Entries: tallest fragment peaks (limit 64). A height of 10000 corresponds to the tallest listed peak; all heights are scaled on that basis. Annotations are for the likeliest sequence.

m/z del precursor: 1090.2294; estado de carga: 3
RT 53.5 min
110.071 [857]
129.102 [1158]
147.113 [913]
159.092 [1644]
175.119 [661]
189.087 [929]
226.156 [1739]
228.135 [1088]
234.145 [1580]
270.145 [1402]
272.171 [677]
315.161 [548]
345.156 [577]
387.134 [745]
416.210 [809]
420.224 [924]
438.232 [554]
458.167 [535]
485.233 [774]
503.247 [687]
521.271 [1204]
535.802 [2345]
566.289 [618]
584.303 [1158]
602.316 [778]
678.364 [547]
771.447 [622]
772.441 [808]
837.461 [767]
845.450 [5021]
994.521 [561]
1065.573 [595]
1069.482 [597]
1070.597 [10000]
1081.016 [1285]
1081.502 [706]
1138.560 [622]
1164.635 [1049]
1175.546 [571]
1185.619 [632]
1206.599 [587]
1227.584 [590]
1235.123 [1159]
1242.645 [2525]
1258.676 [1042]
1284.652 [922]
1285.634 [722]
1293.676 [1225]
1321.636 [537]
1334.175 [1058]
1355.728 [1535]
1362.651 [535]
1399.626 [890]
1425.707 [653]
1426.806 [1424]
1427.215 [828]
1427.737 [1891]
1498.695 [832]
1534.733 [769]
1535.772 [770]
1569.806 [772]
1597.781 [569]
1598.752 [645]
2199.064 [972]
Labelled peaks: Imm-H at 110.071; y1-H2O at 129.102; y1 at 147.113; Imm-W at 159.092; b2 at 189.087; int. PK at 226.156; int. VQ at 228.135; y2 at 234.145; b3-H2O at 270.145; int. C(cam)LA at 345.156; b4 at 416.210; y3 at 420.224; int. DPKP at 438.232; b5-H2O at 485.233; b5 at 503.247; y4 at 521.271; y9²⁺ at 535.802; b6-H2O at 584.303; b6 at 602.316; y12²⁺ at 678.364; y7 at 845.450; b10 at 994.521; b11 at 1065.573; y9 at 1070.597; b12 at 1164.635; y10 at 1185.619; y21²⁺ at 1206.599; y22²⁺ at 1235.123; y11 at 1242.645; y23²⁺ at 1284.652; b13 at 1293.676; y24²⁺ at 1334.175; y12 at 1355.728; y26²⁺ at 1427.215; b15 at 1569.806; b21 at 2199.064
Top hit: TSVQSVVVGHAVEFEC(cam)LALGDPKPQVTWSK (confident)
Modifications: carbamidomethylation on C16
Elemental formula: C146H230N38O45S
Monoisotopic mass: 3267.6598 Da
Intensity explained: 70%
Backbone bonds with an ion: 21 of 29
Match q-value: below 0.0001
Protein: Basement membrane-specific heparan sulfate proteoglycan core protein (HSPG2, A0AAA9TDR0)
Location: 3505-3534
Organism: Bos taurus
Precursor neutral mass: 3267.666 Da

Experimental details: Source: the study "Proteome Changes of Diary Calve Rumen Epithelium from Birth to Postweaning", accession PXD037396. Taxon: Bos taurus. Recorded for this sample: strain: Holstein; material: rumen epithelium. The peptides result from digestion with trypsin. Mass spectrometer: Q Exactive HF. Fragmentation method: HCD.